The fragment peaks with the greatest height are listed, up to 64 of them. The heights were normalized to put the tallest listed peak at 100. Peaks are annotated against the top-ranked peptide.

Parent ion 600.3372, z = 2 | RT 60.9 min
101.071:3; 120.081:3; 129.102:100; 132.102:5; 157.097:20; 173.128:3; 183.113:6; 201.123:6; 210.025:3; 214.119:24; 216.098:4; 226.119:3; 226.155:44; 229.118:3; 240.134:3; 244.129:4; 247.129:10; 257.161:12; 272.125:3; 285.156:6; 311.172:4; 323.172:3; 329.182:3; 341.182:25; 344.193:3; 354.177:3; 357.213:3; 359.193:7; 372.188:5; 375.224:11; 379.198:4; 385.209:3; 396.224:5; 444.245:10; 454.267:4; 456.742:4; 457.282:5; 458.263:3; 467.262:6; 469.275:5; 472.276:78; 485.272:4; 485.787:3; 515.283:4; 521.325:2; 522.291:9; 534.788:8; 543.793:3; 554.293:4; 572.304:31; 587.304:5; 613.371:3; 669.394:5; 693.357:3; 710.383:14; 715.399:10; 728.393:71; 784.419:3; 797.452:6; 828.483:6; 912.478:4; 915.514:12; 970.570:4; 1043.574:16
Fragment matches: {"y1": 132.102, "y2": 247.129, "y3": 375.224, "y4": 472.276, "y5": 587.304, "y6": 715.399, "y7": 828.483, "y8": 915.514, "y8 2+": 458.263, "y10": 1043.574, "y10 2+": 522.291, "b2": 157.097, "b3": 214.119, "b4": 285.156, "b5": 372.188, "b6": 485.272, "b7": 613.371, "b8": 728.393, "b11 2+": 534.788, "y2-H2O": 229.118, "y3-H2O": 357.213, "y4-H2O": 454.267, "b5-H2O": 354.177, "b6-H2O": 467.262, "b8-H2O": 710.383, "a2": 129.102, "a4": 257.161, "a5": 344.193, "int. SI-CO": 173.128, "int. SI-H2O": 183.113, "int. SI": 201.123, "int. GAS": 216.098, "int. PK": 226.155, "int. KD": 244.129, "int. GASI": 329.182, "int. KDP": 341.182, "int. SIKD": 444.245, "int. KDPK": 469.275}
Top hit: GVGASIKDPKDL [very strong]
Molecular formula: C52H90N14O18 | Mass error: +3.4 ppm | Backbone bonds with an ion: 10 of 11 | Source protein: Peroxisomal multifunctional enzyme type 2 (HSD17B4, P51659) | Position in protein: 350-361 | Species: Homo sapiens | Order not shown by the fragments: G1-V2

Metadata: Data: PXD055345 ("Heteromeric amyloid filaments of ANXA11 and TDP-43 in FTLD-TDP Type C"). Sample organism: Homo sapiens. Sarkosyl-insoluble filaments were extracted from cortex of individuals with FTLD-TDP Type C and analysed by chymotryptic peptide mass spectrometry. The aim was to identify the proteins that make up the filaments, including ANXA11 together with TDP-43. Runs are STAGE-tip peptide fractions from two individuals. Recorded for this sample: material: prefrontal cortex, sarkosyl-insoluble filament extract; clinical group: FTLD-TDP type C; extract: sarkosyl-insoluble, chymotrypsin digest; fraction: 3. The proteins underwent chymotrypsin digestion. Fragment spectra were generated by HCD and measured on Q Exactive Plus.